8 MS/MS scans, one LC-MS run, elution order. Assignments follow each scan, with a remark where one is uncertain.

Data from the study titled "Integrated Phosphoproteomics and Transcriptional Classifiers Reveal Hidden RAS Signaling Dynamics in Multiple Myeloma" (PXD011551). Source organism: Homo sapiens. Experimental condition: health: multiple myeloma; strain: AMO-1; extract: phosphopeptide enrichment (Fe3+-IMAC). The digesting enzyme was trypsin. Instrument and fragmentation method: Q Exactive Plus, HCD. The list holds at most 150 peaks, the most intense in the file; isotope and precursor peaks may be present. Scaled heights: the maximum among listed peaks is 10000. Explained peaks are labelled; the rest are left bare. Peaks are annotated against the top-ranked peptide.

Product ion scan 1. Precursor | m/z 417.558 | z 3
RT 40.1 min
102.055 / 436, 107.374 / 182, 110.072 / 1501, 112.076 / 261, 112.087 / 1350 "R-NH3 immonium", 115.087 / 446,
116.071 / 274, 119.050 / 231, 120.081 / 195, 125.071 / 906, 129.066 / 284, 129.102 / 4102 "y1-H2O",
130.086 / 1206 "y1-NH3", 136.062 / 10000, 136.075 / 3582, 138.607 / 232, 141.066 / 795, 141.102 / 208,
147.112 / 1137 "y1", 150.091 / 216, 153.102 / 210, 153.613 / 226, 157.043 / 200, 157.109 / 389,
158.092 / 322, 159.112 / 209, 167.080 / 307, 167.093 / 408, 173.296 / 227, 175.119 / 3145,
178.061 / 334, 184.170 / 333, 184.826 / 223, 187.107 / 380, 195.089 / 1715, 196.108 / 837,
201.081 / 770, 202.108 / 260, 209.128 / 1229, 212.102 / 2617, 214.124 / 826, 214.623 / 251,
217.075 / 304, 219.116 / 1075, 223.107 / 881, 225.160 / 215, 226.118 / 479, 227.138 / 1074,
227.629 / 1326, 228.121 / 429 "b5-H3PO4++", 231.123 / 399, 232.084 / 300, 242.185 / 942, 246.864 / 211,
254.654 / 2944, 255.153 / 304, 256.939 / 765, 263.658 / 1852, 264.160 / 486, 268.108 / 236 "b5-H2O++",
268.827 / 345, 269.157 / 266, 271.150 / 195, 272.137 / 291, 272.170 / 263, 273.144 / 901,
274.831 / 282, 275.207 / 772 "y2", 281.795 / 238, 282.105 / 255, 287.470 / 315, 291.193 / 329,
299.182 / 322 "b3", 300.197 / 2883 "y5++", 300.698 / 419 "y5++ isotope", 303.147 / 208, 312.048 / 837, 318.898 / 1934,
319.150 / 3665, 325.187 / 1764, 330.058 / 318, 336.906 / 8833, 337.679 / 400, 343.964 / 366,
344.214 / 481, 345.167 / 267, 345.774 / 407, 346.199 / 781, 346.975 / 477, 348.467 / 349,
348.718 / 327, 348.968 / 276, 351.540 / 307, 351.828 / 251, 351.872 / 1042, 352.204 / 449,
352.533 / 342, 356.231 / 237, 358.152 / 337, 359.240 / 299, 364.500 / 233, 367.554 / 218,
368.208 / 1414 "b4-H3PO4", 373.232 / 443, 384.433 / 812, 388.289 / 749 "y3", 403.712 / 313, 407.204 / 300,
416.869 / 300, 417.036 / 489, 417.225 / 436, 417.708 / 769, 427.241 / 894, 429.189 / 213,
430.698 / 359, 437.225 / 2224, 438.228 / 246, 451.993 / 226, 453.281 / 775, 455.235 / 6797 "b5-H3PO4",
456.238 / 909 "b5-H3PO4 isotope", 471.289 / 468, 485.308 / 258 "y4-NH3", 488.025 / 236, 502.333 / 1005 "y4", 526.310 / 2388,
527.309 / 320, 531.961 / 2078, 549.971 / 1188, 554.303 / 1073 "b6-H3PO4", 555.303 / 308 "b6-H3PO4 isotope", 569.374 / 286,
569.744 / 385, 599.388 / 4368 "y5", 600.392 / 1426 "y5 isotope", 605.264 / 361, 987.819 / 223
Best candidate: RAAS(ph)SVPNLKK
Probability: 0.75
Could also be: RAASS(ph)VPNLKK (prob. 0.25)
Precursor neutral mass: 1249.652 Da

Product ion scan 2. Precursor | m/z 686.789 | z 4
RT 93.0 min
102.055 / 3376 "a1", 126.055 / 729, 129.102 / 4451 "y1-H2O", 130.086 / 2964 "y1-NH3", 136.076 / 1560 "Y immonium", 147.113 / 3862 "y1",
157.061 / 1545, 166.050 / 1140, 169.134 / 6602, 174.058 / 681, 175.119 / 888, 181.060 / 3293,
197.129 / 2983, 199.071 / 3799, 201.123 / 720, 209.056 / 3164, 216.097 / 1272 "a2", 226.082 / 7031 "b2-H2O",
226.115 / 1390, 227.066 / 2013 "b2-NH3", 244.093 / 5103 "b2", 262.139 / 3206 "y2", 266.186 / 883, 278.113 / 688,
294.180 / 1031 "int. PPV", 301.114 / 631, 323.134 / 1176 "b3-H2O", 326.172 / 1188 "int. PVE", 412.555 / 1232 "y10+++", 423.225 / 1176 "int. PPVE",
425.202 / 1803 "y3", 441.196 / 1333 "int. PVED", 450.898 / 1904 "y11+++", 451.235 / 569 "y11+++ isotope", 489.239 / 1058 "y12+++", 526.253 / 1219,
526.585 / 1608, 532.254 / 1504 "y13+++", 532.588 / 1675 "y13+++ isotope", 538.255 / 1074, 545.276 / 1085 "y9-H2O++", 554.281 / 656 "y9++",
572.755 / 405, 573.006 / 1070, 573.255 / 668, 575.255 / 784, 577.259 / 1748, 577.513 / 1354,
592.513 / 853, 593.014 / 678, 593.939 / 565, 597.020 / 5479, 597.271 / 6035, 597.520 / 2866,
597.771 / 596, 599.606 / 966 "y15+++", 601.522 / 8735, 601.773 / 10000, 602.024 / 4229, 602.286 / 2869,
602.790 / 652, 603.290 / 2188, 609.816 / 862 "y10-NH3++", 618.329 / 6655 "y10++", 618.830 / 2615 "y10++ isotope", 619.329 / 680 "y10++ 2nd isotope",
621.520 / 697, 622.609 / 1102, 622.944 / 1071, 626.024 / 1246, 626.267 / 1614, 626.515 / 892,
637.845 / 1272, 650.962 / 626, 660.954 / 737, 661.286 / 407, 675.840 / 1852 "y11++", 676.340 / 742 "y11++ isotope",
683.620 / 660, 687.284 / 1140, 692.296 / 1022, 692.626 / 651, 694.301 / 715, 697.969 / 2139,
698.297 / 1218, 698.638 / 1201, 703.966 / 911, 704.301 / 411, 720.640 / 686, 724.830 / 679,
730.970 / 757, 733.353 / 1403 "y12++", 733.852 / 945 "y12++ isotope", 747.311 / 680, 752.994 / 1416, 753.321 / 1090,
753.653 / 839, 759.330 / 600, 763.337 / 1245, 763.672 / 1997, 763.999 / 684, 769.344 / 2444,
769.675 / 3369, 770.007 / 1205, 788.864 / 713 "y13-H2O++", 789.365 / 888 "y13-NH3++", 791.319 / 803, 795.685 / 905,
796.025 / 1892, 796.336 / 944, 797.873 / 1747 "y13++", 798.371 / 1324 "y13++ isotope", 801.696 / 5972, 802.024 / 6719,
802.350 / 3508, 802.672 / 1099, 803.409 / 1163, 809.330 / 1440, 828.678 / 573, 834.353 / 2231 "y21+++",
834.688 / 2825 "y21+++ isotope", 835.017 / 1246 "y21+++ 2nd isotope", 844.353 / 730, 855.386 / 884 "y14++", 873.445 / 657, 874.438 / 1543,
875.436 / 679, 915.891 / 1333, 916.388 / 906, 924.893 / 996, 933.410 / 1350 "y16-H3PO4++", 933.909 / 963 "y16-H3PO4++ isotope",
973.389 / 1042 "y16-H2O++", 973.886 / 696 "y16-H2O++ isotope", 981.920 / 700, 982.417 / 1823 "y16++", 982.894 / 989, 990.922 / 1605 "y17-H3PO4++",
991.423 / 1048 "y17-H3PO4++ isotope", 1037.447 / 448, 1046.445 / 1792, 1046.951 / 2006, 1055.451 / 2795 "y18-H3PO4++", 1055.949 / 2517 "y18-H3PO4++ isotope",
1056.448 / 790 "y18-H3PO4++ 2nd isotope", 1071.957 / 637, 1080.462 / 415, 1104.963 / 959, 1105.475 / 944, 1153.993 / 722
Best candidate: ENPPVEDS(ph)SDEDDKRNQGNLYDK
Probability: 0.55
Could also be: ENPPVEDSS(ph)DEDDKRNQGNLYDK (prob. 0.45)
Precursor neutral mass: 2743.127 Da

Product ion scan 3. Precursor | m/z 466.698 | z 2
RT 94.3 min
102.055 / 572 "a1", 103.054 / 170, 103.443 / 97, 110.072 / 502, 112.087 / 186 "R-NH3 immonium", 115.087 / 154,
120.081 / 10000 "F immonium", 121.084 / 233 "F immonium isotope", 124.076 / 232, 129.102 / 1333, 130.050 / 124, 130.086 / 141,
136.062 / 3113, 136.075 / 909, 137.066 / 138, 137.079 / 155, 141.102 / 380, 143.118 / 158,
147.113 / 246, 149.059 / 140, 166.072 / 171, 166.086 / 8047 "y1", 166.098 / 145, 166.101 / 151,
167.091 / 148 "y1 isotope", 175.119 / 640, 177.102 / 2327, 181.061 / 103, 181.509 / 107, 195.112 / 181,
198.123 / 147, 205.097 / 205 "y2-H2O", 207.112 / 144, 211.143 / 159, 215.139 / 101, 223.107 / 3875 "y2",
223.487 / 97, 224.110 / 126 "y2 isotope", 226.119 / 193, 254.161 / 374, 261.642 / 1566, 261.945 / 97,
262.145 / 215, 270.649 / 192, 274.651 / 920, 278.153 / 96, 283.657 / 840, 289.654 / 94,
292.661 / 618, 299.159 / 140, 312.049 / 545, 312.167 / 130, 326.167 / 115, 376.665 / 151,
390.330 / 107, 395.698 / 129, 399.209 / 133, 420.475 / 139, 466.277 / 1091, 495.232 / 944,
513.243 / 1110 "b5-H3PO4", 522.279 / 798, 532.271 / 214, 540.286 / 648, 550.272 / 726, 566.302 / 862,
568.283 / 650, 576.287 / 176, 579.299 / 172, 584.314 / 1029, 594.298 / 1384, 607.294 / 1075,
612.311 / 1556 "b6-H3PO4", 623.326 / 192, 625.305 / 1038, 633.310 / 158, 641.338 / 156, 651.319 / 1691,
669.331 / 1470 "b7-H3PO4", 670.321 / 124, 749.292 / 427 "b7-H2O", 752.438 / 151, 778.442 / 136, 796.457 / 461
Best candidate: EGRTS(ph)VGF
Probability: 0.60
Could also be: EGRT(ph)SVGF (prob. 0.30)
Precursor neutral mass: 931.381 Da

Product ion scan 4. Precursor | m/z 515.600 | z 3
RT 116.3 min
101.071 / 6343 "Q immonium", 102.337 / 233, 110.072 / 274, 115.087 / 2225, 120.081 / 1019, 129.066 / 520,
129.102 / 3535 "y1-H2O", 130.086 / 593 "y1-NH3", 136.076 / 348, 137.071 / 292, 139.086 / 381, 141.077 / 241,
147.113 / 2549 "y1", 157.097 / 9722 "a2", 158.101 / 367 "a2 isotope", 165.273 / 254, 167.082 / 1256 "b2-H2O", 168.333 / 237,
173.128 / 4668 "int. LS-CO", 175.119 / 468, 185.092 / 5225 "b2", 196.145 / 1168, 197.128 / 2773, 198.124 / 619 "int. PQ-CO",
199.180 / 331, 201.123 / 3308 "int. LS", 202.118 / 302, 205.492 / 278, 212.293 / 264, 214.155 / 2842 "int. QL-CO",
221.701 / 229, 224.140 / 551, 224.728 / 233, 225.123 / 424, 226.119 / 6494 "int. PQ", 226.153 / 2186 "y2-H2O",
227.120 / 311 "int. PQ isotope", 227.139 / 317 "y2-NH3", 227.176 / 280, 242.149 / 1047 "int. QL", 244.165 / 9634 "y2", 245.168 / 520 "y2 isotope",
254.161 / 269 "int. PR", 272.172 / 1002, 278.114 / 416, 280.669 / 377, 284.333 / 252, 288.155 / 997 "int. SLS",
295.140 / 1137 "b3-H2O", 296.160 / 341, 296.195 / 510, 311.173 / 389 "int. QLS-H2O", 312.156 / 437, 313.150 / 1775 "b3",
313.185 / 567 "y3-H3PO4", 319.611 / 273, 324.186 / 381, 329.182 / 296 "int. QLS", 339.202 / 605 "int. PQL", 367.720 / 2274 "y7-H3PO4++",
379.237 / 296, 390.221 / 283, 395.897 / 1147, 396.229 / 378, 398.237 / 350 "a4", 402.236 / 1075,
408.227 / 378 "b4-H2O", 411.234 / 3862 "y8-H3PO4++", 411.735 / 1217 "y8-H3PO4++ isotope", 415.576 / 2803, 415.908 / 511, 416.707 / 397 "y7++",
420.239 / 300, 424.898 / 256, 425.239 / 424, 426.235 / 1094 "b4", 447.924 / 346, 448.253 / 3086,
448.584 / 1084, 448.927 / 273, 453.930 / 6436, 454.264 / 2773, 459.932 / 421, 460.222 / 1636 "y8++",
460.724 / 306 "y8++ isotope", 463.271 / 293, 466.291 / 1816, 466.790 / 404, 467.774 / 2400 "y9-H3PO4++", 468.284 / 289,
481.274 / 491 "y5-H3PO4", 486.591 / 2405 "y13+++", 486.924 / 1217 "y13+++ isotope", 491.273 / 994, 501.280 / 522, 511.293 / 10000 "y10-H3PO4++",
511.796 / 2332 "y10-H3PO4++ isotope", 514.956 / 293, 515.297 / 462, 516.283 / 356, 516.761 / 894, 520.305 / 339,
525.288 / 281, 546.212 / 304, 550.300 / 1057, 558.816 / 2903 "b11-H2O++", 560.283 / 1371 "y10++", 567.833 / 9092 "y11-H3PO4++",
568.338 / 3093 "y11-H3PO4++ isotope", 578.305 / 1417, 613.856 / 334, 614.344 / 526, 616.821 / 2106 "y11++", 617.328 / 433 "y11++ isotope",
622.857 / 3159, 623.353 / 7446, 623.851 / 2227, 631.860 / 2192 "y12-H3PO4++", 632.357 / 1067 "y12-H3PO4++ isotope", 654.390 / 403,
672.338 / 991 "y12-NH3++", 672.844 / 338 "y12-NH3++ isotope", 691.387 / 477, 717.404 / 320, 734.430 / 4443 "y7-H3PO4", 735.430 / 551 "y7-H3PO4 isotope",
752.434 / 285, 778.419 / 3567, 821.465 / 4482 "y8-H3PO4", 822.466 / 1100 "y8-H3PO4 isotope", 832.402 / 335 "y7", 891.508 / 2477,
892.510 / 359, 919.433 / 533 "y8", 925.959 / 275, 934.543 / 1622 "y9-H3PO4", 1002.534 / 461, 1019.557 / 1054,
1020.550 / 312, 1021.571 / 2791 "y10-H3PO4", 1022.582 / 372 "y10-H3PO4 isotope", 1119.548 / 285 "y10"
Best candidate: SPQLSLSPRPAS(ph)PK
Probability: 0.99
Could also be: -
Elemental formula: C64H110N19O23P | Calculated mass: 1543.7760 Da | Bonds covered: 8 of 13 | Precursor neutral mass: 1543.778 Da | Order not shown by the fragments: S5-L6, P8-S12

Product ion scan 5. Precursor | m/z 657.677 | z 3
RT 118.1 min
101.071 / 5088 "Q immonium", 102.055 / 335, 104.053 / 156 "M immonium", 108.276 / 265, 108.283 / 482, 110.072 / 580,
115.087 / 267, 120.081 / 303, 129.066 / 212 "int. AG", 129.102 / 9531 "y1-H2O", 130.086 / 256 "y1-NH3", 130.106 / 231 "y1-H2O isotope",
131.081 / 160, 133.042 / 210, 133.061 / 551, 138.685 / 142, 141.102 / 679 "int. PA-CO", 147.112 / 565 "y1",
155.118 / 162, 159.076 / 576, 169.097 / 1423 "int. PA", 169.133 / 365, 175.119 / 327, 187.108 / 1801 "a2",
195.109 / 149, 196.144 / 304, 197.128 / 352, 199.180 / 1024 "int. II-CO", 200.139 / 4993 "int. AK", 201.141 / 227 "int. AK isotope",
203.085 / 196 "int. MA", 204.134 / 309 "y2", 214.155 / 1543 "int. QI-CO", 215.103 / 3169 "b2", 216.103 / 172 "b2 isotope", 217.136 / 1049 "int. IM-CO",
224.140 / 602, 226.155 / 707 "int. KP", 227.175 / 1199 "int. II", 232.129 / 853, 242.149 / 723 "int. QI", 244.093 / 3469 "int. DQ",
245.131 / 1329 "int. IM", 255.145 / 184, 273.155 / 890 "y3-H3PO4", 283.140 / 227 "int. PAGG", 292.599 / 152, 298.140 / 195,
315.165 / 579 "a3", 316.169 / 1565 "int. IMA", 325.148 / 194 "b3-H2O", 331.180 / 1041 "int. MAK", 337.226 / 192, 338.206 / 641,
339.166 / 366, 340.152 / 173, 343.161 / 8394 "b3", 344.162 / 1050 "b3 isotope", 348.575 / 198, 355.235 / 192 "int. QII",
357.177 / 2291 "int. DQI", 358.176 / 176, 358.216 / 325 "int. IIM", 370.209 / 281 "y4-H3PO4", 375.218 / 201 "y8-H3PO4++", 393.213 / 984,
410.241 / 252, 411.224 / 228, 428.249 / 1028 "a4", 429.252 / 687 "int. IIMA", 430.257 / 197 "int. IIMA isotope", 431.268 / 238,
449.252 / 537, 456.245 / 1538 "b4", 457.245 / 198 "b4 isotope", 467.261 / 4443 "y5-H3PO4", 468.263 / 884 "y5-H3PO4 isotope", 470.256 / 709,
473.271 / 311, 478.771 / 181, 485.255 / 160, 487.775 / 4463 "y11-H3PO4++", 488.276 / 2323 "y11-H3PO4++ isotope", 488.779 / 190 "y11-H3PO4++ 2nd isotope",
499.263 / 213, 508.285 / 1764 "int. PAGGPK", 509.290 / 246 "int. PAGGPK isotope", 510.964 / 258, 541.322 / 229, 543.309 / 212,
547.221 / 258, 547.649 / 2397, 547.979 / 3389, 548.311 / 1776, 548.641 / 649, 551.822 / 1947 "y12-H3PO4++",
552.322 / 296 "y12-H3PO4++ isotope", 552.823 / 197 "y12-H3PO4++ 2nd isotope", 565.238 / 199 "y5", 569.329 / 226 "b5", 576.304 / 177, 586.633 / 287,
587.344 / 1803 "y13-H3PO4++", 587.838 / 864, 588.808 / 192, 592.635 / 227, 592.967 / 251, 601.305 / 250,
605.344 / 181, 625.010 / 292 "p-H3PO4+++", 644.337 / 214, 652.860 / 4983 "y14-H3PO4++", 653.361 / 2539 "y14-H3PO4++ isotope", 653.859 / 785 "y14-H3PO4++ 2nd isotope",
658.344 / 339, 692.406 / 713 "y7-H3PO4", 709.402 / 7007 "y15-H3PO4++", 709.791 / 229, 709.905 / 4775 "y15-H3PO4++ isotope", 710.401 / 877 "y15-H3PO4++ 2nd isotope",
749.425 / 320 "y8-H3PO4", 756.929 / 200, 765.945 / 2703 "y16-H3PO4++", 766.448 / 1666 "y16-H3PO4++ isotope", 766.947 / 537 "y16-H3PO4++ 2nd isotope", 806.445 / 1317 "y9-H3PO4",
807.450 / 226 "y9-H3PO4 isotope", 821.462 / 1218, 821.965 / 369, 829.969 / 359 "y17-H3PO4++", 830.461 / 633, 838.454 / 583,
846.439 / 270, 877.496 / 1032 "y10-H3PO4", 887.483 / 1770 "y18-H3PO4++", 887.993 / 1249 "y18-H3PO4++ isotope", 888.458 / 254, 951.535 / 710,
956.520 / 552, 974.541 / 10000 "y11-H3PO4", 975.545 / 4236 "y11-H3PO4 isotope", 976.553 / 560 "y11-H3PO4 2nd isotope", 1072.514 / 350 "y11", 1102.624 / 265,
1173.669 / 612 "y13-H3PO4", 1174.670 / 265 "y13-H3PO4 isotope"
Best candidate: VDQIIMAKPAGGPKPPS(ph)GK
Probability: 0.99
Could also be: -
Elemental formula: C84H144N23O27PS | Calculated mass: 1970.0060 Da | Bonds covered: 8 of 18 | Precursor neutral mass: 1970.009 Da | Order not shown by the fragments: V1-D2, M6-K8, P9-K14, P15-S17

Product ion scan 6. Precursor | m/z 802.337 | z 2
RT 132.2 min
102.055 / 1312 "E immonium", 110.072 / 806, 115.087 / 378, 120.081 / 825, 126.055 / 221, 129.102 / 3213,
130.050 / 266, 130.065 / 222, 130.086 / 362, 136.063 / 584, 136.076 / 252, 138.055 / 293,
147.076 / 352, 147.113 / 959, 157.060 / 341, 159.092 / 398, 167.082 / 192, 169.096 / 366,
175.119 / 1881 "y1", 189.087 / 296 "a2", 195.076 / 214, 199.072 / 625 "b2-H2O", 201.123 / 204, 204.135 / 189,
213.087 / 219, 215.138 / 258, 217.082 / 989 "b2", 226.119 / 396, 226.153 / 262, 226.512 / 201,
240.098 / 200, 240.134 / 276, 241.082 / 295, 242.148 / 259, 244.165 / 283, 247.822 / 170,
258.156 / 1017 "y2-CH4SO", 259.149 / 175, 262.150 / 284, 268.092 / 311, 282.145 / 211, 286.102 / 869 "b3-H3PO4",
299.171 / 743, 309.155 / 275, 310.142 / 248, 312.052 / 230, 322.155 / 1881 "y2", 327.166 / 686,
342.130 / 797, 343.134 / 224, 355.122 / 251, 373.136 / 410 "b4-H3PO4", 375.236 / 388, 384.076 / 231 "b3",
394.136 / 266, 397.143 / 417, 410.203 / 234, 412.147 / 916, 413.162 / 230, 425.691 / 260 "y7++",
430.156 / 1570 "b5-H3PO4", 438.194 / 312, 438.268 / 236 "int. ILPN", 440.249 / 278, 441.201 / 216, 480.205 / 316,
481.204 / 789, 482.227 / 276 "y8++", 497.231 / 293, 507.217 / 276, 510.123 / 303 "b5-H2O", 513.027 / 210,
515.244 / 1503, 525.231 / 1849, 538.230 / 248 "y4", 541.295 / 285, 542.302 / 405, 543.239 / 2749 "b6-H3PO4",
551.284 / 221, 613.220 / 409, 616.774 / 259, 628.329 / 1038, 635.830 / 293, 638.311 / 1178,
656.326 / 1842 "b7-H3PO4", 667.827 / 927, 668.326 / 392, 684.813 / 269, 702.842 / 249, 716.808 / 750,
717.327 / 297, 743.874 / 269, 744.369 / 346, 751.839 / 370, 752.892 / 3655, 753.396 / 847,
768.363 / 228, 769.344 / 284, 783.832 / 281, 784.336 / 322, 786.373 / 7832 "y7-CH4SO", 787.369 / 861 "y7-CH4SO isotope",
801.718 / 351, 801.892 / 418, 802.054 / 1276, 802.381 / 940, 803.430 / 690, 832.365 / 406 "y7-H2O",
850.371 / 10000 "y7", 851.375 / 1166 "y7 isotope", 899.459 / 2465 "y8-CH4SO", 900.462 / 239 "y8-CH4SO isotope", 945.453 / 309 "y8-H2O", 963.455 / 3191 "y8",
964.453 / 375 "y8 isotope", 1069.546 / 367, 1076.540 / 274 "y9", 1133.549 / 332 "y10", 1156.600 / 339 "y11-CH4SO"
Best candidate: SES(ph)SGILPNTTDM(ox)R
Probability: 0.85
Could also be: S(ph)ESSGILPNTTDM(ox)R (prob. 0.05); SESS(ph)GILPNTTDM(ox)R (prob. 0.05)
Elemental formula: C60H103N18O29PS | Calculated mass: 1602.6597 Da | Bonds covered: 9 of 13 | Precursor neutral mass: 1602.659 Da | Order not shown by the fragments: S1-E2, P8-T10, T11-D12

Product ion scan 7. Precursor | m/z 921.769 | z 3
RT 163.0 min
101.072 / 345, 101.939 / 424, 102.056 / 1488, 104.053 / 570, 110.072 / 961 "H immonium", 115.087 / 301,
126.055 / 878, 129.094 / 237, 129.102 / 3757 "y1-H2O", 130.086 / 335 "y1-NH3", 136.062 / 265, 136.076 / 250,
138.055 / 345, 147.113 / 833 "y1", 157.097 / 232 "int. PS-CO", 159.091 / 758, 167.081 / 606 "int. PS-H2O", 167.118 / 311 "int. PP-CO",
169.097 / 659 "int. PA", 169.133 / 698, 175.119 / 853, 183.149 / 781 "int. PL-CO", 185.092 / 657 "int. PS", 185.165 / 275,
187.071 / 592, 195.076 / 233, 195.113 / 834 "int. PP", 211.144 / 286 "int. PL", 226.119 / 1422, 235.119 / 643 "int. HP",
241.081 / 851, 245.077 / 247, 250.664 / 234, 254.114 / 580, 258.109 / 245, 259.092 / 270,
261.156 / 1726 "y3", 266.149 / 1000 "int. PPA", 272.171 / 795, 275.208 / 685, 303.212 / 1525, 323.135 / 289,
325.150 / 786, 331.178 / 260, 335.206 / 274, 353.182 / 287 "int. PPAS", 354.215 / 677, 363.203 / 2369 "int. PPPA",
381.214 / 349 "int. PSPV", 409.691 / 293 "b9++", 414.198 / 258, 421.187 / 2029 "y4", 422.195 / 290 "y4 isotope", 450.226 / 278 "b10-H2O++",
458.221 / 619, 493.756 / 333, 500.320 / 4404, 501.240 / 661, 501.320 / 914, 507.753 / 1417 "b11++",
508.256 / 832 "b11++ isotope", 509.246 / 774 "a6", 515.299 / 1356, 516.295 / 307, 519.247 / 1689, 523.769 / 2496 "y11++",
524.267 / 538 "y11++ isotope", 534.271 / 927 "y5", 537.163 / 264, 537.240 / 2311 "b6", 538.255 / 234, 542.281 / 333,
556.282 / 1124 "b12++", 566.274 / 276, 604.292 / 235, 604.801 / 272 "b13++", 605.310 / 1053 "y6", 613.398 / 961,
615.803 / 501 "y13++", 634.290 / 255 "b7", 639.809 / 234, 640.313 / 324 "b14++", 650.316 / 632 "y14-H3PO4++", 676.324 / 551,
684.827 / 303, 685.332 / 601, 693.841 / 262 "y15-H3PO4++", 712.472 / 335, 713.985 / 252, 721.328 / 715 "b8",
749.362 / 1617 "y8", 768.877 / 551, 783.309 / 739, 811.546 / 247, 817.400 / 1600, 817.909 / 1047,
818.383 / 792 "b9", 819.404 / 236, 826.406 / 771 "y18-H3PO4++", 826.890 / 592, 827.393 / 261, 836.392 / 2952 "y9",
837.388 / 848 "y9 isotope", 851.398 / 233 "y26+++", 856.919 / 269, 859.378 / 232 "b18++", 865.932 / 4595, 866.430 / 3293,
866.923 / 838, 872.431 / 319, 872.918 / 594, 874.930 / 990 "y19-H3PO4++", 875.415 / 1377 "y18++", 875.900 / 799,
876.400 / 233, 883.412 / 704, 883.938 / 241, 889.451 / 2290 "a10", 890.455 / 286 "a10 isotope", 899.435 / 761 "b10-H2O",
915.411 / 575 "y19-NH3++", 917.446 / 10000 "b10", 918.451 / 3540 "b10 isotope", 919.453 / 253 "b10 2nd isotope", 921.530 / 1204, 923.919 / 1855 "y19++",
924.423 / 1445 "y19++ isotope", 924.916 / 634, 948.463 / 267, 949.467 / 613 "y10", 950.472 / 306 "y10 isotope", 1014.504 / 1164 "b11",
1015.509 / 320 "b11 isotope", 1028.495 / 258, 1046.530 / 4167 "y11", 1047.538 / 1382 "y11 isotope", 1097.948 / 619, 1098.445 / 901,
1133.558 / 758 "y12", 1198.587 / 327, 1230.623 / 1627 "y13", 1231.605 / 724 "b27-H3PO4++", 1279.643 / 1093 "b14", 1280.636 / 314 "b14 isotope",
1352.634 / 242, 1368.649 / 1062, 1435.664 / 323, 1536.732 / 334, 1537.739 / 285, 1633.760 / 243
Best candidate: GGPTSHPSPVPPPASS(ph)PSPLSGSALC(cam)GGK
Probability: 0.90
Could also be: GGPTSHPSPVPPPAS(ph)SPSPLSGSALC(cam)GGK (prob. 0.10)
Elemental formula: C115H184N33O42PS | Calculated mass: 2762.2735 Da | Bonds covered: 21 of 28 | Precursor neutral mass: 2762.285 Da | Order not shown by the fragments: G1-P3, T4-H6, S15-S16, G22-S23

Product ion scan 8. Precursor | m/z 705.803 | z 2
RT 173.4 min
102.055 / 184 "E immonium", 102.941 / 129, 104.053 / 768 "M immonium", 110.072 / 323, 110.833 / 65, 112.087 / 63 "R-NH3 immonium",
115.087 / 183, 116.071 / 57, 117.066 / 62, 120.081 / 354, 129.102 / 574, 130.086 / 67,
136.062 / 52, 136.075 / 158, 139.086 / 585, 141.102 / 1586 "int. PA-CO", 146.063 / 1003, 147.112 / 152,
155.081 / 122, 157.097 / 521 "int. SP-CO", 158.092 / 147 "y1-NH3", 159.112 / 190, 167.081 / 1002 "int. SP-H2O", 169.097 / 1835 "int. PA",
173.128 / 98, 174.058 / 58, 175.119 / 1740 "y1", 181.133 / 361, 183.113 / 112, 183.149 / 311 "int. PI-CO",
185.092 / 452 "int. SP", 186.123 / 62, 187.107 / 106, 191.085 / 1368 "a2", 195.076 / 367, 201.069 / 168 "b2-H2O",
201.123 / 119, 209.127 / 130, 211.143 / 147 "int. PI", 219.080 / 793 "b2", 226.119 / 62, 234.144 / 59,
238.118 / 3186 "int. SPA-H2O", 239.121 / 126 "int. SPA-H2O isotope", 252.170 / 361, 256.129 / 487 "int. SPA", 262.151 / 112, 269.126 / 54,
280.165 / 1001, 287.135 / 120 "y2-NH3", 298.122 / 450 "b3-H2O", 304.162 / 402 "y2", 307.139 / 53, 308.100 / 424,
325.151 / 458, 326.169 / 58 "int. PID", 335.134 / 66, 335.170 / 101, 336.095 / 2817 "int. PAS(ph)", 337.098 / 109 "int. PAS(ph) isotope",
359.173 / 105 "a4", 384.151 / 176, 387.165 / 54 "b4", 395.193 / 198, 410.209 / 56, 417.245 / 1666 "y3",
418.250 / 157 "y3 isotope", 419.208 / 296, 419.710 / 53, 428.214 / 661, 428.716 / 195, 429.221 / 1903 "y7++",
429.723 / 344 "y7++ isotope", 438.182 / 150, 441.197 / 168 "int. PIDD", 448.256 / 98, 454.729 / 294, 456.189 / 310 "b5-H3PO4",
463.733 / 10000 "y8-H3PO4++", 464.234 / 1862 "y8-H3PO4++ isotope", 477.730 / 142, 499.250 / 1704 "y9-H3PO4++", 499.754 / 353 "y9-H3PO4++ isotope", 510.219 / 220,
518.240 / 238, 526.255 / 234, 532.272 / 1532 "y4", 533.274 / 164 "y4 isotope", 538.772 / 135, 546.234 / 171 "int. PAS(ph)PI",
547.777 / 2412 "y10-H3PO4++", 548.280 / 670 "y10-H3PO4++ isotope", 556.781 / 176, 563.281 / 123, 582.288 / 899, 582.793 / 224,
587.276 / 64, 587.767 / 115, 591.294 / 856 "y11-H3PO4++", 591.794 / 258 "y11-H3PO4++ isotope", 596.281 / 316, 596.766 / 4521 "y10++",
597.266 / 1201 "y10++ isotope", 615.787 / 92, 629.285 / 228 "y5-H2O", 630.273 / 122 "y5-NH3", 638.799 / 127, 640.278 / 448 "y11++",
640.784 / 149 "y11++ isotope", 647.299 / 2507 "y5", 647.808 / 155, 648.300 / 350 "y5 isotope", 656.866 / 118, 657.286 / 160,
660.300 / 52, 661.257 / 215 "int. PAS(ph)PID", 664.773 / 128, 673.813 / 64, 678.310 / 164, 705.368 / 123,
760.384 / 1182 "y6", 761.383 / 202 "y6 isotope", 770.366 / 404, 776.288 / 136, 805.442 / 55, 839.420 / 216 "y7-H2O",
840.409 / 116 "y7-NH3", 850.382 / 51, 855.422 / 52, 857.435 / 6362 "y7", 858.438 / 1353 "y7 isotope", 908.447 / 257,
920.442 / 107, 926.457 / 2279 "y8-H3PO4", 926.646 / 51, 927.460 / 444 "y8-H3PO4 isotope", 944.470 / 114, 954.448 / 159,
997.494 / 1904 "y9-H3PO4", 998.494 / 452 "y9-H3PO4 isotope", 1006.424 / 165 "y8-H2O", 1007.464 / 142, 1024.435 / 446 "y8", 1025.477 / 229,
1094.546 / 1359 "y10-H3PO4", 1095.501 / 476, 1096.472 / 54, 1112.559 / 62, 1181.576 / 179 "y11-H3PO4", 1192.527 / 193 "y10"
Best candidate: MSPAS(ph)PIDDIER
Probability: 0.99
Could also be: -
Elemental formula: C55H92N15O24PS | Calculated mass: 1409.5898 Da | Bonds covered: 10 of 11 | Precursor neutral mass: 1409.591 Da | Order not shown by the fragments: P3-A4